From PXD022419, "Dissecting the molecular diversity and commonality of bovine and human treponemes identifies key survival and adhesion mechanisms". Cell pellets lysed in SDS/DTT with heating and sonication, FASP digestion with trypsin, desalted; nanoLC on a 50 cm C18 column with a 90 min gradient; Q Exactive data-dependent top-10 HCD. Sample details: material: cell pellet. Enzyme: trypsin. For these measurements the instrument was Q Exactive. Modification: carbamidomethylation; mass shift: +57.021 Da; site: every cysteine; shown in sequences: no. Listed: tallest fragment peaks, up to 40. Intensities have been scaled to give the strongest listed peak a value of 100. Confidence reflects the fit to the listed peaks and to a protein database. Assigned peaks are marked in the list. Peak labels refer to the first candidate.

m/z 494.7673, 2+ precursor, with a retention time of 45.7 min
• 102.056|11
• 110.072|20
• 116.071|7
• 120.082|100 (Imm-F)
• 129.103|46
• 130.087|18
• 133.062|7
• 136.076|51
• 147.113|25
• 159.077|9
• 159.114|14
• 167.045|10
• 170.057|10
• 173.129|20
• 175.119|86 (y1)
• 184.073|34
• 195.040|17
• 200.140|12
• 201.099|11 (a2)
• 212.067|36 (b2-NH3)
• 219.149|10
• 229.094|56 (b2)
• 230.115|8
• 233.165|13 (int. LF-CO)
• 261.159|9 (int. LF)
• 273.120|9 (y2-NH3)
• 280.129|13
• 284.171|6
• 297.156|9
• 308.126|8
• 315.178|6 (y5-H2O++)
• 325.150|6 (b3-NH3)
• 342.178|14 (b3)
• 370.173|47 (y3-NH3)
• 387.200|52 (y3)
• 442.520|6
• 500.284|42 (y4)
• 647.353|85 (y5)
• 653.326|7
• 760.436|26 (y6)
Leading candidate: NNLFLPDR
Confidence: 99%
Lower-ranked matches: none close
Modifications: none
Formula: C44H69N13O13
Calculated monoisotopic mass: 987.5138 Da
Mass error: +6.3 ppm
Intensity explained: 61%
Bonds covered: 5 of 7
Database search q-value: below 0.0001